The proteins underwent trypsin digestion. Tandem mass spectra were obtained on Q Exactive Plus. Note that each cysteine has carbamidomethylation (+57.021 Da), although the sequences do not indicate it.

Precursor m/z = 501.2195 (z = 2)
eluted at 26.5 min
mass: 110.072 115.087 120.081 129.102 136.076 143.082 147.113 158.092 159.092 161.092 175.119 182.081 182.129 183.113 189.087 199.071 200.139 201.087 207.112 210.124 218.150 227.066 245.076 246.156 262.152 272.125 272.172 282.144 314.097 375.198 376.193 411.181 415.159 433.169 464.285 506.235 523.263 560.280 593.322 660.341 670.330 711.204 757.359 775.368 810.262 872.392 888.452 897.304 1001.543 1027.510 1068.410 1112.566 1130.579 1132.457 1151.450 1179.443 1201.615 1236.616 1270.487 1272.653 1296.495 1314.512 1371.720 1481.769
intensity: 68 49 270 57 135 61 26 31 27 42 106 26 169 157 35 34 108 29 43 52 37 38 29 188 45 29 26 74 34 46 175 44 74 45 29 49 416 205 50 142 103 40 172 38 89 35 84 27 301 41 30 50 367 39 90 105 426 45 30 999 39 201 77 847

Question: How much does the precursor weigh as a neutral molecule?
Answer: (m/z − 1.00728) × 2 = 1000.424 Da.

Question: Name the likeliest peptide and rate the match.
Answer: EDSFFNSR
Match probability: 99%

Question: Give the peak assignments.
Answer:
175.119  y1 +R
262.152  y2 +S
376.193  y3 +N
523.263  y4 +F
670.330  y5 +F
757.359  y6 +S
872.392  y7 +D
245.076  b2 +ED
158.092  y1-NH3
506.235  y4-NH3
227.066  b2-H2O
314.097  b3-H2O
120.081  F immonium

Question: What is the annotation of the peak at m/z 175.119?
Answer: The ion at m/z 175.119 is y1, corresponding to the last residue (R), charge 1+.

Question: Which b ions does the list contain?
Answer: b2.